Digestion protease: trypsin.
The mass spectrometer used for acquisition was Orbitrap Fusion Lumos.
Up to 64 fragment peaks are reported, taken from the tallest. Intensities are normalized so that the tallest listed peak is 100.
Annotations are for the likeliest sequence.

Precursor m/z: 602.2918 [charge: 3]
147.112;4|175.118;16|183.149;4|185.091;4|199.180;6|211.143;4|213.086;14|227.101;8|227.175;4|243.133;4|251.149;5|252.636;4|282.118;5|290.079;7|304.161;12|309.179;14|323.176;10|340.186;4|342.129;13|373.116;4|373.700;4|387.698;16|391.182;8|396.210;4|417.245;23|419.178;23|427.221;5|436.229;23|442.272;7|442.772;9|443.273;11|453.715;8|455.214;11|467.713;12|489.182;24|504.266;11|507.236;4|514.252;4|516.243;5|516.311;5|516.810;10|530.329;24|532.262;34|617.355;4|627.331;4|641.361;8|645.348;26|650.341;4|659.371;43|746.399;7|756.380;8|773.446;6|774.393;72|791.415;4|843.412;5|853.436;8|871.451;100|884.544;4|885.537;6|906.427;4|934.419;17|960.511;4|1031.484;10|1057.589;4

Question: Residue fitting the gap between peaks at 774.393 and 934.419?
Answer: The interval measures 160.026 and matches cysteine (C) with carbamidomethylation, residue mass 160.031.

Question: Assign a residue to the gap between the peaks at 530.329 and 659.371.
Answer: Subtraction gives 129.042, which matches the residue mass of glutamate (E) (129.043).

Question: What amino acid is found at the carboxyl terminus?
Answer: Residue: arginine (R).

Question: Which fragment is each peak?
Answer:
175.118  y1 +R
304.161  y2 +E
417.245  y3 +I
530.329  y4 +L
659.371  y5 +E
871.451  y7 +PD
436.229  y7²⁺
282.118  b3 +SGH
419.178  b4 +H
532.262  b5 +L
645.348  b6 +L
323.176  b6²⁺
774.393  b7 +E
387.698  b7²⁺
934.419  b8 +C[Carbamidomethyl]
467.713  b8²⁺
516.243  b9²⁺ +P
641.361  y5-H2O
853.436  y7-H2O
427.221  y7-H2O²⁺
514.252  b5-H2O
627.331  b6-H2O
756.380  b7-H2O
507.236  b9-H2O²⁺
391.182  a4
504.266  a5
617.355  a6
906.427  a8
185.091  PD-CO internal
199.180  LL-CO internal
213.086  PD internal
227.175  LL internal
243.133  LE internal
251.149  HL internal
290.079  EC[Carbamidomethyl] internal
342.129  PDE internal
373.116  C[Carbamidomethyl]PD internal
455.214  PDEL internal

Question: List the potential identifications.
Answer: SGHHLLEC[Carbamidomethyl]PDELIER
P(correct): 99%

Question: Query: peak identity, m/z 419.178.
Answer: At m/z 419.178 the ion is b4, which denotes the first 4 residues (SGHH), charge 1+.